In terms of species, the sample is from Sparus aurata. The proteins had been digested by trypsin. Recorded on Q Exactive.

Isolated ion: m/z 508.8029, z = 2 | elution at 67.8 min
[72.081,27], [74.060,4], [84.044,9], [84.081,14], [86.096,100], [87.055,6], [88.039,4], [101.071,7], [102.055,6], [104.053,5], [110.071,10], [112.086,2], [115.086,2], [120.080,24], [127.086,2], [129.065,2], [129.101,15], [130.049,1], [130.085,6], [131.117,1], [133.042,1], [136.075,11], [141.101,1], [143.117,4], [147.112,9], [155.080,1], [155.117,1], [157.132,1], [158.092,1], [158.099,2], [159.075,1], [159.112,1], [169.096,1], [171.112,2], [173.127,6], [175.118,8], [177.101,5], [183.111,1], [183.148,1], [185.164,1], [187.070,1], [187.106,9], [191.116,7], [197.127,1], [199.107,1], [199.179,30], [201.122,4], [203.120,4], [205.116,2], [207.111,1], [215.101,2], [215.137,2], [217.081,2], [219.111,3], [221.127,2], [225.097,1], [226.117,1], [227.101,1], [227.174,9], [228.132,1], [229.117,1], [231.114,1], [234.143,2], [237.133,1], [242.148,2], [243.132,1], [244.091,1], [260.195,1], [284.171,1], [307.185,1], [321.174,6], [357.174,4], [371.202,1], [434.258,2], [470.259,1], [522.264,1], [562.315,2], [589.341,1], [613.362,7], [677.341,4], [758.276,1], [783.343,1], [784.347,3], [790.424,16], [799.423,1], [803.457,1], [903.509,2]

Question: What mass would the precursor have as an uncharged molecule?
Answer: The value is 1015.591 Da, the product of (m/z − 1.00728) and 2.

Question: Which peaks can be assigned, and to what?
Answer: y1 (147.112) | y2 (234.143) | y3 (321.174) | y4 (434.258) | y5 (562.315) | y6 (677.341) | y7 (790.424) | y8 (903.509) | b2 (227.174) | y1-H2O (129.101) | y1-NH3 (130.085) | a2 (199.179) | int LS-CO (173.127) | int LS-H2O (183.111) | int LS (201.122) | int LD (229.117) | int QL (242.148) | int DQ (244.091) | int LDQ (357.174) | int ILDQ (470.259) | immonium Q-NH3 (84.044) | immonium K-NH3 (84.081) | immonium L/I (86.096) | immonium D (88.039) | immonium Q (101.071)

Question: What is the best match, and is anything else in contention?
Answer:
1. IILDQLSSK [high]

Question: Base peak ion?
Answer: m/z 86.096: immonium L/I, the immonium ion of leucine or isoleucine.

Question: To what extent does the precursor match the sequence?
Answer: m/z calculated: 508.8030. Resulting error: -0.1 ppm.

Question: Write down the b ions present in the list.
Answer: b2.